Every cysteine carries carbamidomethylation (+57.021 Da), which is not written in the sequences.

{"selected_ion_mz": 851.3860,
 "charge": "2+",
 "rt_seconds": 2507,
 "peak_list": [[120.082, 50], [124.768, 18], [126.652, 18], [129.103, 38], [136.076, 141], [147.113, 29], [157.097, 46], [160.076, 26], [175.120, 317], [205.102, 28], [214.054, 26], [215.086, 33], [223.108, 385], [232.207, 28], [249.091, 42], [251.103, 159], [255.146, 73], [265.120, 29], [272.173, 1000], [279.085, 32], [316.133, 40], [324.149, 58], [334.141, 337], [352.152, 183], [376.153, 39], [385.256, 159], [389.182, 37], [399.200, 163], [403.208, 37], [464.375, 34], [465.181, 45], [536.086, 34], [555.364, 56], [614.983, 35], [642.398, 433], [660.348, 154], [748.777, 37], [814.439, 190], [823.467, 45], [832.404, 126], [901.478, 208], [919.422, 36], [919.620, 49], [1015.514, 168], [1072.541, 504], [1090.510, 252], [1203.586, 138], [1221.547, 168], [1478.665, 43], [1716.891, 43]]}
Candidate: SYTMM[+15.9949]GNSGDSGLIPR, probability 50%; alternatively SYTM[+15.9949]MGNSGDSGLIPR, probability 45%
Source protein: Kinesin-like protein KIF16B (KIF16B, Q96L93) | Location: 109-124 | Measured neutral mass: 1700.757 Da
Fragment matches under the best match: 136.08 -> Imm-Y; 175.12 -> y(1); 223.11 -> a(2); 251.10 -> b(2); 255.15 -> y(2)-NH3; 265.12 -> internal YT; 272.17 -> y(2); 279.09 -> internal MM[+15.9949]; 334.14 -> b(3)-H2O; 352.15 -> b(3); 385.26 -> y(3); 465.18 -> b(4)-H2O; 555.36 -> y(5); 642.40 -> y(6); 814.44 -> y(8); 901.48 -> y(9); 1015.51 -> y(10); 1072.54 -> y(11)

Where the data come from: The sample derives from Homo sapiens. Enzyme used for proteolysis: trypsin. The fragments were produced by HCD.